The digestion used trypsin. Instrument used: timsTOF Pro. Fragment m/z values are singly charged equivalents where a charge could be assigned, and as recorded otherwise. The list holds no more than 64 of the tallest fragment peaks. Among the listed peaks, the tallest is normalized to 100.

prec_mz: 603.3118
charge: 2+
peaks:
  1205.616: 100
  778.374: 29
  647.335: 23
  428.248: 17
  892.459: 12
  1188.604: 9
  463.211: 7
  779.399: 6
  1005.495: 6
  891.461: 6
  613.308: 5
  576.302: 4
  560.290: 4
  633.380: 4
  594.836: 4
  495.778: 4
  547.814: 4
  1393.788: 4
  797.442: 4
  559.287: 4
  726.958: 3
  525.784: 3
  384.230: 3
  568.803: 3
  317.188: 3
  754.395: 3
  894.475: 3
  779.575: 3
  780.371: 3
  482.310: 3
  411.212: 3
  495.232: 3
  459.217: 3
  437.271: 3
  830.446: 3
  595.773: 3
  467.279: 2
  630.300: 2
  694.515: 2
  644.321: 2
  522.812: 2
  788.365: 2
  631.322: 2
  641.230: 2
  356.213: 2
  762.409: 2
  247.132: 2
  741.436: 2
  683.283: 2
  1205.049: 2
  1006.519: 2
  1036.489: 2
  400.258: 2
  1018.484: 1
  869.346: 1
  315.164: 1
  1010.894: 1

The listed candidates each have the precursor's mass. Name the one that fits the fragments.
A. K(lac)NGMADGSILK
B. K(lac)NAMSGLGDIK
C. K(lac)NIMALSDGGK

K(lac)NIMALSDGGK, labeled C.

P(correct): 90%
Ion assignments: 463.211 is y(5); 576.302 is y(6) +L; 647.335 is y(7) +A; 778.374 is y(8) +M; 891.461 is y(9) +I; 1005.495 is y(10) +N; 315.164 is b(2) +K(lac)N; 428.248 is b(3) +I; 559.287 is b(4) +M; 830.446 is b(7) +ALS; 630.300 is y(7)-NH3; 613.308 is b(5)-NH3; 400.258 is a(3); 1205.616 is prec